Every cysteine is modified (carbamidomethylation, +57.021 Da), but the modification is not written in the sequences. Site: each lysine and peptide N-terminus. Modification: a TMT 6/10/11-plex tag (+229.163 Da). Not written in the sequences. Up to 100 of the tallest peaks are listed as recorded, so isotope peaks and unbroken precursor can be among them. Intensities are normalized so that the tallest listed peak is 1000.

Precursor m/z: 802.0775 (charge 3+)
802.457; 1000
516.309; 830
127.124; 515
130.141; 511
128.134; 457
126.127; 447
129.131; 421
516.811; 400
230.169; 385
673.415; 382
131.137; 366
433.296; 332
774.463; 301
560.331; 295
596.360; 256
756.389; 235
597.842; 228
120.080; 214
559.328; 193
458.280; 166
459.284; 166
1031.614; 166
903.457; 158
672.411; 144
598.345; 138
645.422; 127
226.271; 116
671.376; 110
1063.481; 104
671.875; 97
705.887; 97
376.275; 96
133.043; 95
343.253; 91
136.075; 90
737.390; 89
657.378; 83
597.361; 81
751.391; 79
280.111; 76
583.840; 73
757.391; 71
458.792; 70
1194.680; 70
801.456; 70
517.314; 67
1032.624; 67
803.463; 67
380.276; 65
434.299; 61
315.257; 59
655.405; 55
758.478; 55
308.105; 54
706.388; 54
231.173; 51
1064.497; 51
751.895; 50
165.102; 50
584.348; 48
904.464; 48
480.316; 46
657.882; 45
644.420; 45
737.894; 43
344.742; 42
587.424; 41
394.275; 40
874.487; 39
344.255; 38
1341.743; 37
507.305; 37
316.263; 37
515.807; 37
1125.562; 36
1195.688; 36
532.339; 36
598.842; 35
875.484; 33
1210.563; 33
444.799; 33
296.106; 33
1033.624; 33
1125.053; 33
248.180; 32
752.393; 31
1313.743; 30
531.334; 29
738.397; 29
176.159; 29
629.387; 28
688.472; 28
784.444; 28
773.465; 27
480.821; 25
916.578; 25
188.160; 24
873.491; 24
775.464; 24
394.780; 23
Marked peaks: 120.080 -> imm(F); 126.127 -> tag reporter; 127.124 -> tag reporter; 128.134 -> tag reporter; 129.131 -> tag reporter; 130.141 -> tag reporter; 131.137 -> tag reporter; 133.043 -> imm(C(cam)); 136.075 -> imm(Y); 230.169 -> tag ion; 231.173 -> tag ion isotope; 280.111 -> internal FC-28; 308.105 -> internal FC; 344.742 -> b2^2; 376.275 -> y1; 394.275 -> b3^2; 394.780 -> b3^2 isotope; 433.296 -> y2; 434.299 -> y2 isotope; 458.792 -> b4^2; 507.305 -> b5-18^2; 516.309 -> b5^2; 516.811 -> b5^2 isotope; 517.314 -> b5^2 2nd isotope; 587.424 -> b1; 596.360 -> y3; 597.361 -> y3 isotope; 597.842 -> b6^2; 598.345 -> b6^2 isotope; 598.842 -> b6^2 2nd isotope; 671.376 -> b7^2; 671.875 -> b7^2 isotope; 688.472 -> b2; 751.391 -> b8^2; 751.895 -> b8^2 isotope; 752.393 -> b8^2 2nd isotope; 756.389 -> y4; 757.391 -> y4 isotope; 903.457 -> y5; 904.464 -> y5 isotope; 916.578 -> b4; 1031.614 -> b5; 1032.624 -> b5 isotope; 1033.624 -> b5 2nd isotope; 1063.481 -> y6; 1194.680 -> b6; 1195.688 -> b6 isotope; 1210.563 -> y7; 1313.743 -> a7; 1341.743 -> b7
Likeliest peptide: KTVEDYFCFCYGK, 0.99
Backbone bonds with an ion: 12 of 12
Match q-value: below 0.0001
Taxon: Homo sapiens

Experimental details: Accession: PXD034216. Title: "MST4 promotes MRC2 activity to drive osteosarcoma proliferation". Organism: Homo sapiens. Sample details: strain: SaOS-2; material: osteosarcoma cells; tmt mix: MST4 overexpression and empty vector control, three replicates each. Protease: trypsin. Spectra were recorded on Orbitrap Fusion using HCD fragmentation.